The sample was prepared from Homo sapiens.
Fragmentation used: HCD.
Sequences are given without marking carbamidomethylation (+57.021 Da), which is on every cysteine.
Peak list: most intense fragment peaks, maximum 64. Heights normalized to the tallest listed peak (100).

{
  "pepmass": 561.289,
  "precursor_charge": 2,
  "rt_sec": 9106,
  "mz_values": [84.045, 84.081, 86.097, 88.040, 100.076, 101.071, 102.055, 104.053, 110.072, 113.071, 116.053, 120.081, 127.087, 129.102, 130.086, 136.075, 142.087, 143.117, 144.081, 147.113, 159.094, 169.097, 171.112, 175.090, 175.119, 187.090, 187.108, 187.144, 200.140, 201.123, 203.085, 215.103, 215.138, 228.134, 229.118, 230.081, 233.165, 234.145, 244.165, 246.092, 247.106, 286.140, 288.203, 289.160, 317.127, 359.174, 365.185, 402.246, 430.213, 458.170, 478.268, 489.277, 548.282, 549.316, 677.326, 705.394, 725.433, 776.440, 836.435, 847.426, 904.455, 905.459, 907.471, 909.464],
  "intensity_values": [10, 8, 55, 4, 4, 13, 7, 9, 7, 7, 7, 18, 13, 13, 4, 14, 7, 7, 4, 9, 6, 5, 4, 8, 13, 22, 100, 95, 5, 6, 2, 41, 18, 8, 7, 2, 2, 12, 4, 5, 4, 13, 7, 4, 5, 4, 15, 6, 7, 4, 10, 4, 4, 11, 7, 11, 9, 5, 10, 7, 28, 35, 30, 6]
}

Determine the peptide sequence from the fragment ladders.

Charge 2+ and m/z 561.289 put the neutral mass of the precursor at 1120.563 Da.

With water plus a proton (19.018) as the starting point, the y ladder from the C-terminus reads:
y1 147.113: +128.095 = K
y2 234.145: +87.032 = S
y3 365.185: +131.040 = M
y4 478.268: +113.083 = L/I
y6 705.394: +227.126 = a gap that fits A + R, or L/I + N, or Q + V (order open)
y7 836.435: +131.041 = M
y8 907.471: +71.036 = A
Mass difference, last y ion to MH+: 214.10 = a gap that fits D + V (order open)

Take a proton (1.007) as the start and read the b series from the N-terminus:
b2 215.103: +214.096 = a gap that fits D + V (order open)
b3 286.140: +71.037 = A

Sequence with mass gaps: [gap 214.096]AM[gap 227.126]LMSK. I and L are not distinguished.

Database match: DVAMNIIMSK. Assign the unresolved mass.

DV weighs 214.095, for the gap of 214.096.
NI weighs 227.127, for the gap of 227.126.
Its calculated mass is 1120.562 Da, and the precursor gives 1120.563.

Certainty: 99%
Peaks accounted for: [(187.108, "a2"), (86.097, "Imm-L/I"), (215.103, "b2"), (907.471, "y8"), (365.185, "y3"), (286.140, "b3"), (129.102, "y1-H2O"), (234.145, "y2"), (705.394, "y6"), (478.268, "y4"), (836.435, "y7"), (147.113, "y1"), (104.053, "Imm-M"), (84.081, "Imm-K-NH3"), (430.213, "internal AMNI"), (317.127, "internal AMN"), (88.040, "a1"), (359.174, "internal MNI"), (130.086, "y1-NH3")]